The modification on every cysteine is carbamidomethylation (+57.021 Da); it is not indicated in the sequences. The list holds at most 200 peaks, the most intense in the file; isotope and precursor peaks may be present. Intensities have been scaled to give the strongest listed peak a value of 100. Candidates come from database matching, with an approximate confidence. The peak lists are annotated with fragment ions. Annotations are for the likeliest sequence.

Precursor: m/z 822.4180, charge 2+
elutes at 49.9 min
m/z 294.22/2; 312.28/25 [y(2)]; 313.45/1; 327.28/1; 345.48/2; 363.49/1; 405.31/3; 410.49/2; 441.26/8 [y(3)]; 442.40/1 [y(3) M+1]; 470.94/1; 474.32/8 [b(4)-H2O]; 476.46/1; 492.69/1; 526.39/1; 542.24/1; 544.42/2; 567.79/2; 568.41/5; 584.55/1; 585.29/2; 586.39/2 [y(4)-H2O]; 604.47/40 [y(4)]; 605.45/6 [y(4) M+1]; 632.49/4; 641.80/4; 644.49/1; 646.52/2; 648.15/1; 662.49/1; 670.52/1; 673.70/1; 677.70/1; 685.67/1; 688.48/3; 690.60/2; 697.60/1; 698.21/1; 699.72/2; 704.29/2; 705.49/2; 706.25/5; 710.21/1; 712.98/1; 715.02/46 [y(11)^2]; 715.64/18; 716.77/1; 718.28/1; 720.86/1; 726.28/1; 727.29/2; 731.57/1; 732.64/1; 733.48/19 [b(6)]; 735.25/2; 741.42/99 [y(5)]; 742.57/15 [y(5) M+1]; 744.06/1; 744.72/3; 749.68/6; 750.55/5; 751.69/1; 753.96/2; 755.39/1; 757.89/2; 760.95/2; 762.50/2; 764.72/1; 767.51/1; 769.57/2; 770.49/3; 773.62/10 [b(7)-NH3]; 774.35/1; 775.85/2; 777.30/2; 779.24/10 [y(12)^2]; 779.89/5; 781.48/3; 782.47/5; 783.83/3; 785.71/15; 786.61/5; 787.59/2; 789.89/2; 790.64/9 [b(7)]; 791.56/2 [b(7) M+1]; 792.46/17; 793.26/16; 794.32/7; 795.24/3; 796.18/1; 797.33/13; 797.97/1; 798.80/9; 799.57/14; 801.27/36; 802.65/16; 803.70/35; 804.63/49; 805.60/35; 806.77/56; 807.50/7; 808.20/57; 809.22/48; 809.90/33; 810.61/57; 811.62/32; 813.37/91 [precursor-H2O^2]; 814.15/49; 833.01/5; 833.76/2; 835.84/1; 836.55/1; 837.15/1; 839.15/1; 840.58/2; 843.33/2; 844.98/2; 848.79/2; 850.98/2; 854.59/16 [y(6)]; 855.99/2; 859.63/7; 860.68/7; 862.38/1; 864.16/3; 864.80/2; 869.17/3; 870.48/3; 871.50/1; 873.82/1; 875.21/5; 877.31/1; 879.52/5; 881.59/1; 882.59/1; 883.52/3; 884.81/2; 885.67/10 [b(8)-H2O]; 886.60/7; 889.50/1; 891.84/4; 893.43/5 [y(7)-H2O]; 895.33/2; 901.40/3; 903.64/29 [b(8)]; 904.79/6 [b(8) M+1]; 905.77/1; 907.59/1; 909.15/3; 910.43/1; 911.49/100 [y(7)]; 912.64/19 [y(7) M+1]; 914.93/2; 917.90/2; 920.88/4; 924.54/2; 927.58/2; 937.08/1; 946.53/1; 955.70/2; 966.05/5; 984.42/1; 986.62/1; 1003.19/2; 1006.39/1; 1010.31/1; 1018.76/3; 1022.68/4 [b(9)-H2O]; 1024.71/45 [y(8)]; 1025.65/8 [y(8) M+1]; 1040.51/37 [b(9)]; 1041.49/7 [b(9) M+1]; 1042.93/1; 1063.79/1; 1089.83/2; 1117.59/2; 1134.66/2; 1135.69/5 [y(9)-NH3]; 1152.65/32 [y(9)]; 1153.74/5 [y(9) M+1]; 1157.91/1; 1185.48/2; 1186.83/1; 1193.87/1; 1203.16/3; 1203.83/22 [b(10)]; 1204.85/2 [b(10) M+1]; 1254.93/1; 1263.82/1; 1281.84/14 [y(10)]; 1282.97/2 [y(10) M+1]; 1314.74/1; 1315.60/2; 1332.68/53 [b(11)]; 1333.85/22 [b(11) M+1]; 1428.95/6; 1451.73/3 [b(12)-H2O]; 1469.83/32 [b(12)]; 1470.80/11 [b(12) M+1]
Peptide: SKFEQLGIHYEHR, probability 99%
Modifications: none
Mass error: -0.1 ppm
Intensity explained: 49%
From protein: Isocitrate dehydrogenase [NADP], mitochondrial (IDP1, P21954)
Organism: Saccharomyces cerevisiae
Precursor neutral mass: 1642.821 Da

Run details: The sample was prepared from Saccharomyces cerevisiae. The proteins underwent trypsin digestion. Acquired on LTQ Orbitrap. Fragment masses are of low resolution, good to about 0.5 m/z.